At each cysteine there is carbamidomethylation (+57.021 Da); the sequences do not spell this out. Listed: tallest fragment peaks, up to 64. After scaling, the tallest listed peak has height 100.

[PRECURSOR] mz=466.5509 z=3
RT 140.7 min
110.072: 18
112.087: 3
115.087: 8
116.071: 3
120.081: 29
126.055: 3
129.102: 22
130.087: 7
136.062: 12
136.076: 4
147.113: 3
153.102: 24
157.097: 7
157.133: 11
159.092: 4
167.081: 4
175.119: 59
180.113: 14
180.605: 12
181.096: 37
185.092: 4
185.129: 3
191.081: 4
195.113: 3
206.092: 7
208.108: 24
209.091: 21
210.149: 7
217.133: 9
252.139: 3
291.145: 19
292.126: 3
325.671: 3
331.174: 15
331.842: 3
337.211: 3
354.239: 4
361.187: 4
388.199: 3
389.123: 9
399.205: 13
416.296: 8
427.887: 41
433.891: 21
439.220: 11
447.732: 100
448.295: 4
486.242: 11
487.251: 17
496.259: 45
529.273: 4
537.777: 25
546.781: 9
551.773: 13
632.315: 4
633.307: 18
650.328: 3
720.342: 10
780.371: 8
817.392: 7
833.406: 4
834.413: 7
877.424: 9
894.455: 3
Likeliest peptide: QPT[Phospho]PPFFGRDR
Confidence in the match: near certain
Formula: C60H89N18O19P | Precursor error: +1.4 ppm | Share of listed intensity explained: 56% | Bonds covered: 6 of 10 | Protein match: RNA-binding protein 14 (RBM14, Q96PK6) | Measured neutral mass: 1396.631 Da | Order not shown by the fragments: Q1-T3, G8-D10
Peak identities:
447.732,y7++
175.119,y1
496.259,y8++
120.081,imm F
537.777,y9-H3PO4++
208.108,b2-H2O
433.891,prec-H3PO4+++
209.091,b2-NH3
633.307,y5-NH3
487.251,y8-H2O++
331.174,y8+++
399.205,y6++
439.220,y7-NH3++
486.242,y4-NH3
720.342,internal-PFFGRD
389.123,b3-H2O
877.424,y7-NH3
780.371,y6-NH3
112.087,imm R-NH3
325.671,y5++
650.328,y5
894.455,y7
252.139,y4++
195.113,internal-PP

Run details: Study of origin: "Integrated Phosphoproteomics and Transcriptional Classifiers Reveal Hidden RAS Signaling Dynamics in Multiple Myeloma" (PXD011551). The sample comes from Homo sapiens. Phosphoproteomics of human multiple myeloma cell lines to study RAS-related signaling. Here two lines, MM.1S and AMO-1, are profiled in three biological replicates each, label-free. The digestion used trypsin. MS instrument: Q Exactive Plus | fragmentation: HCD.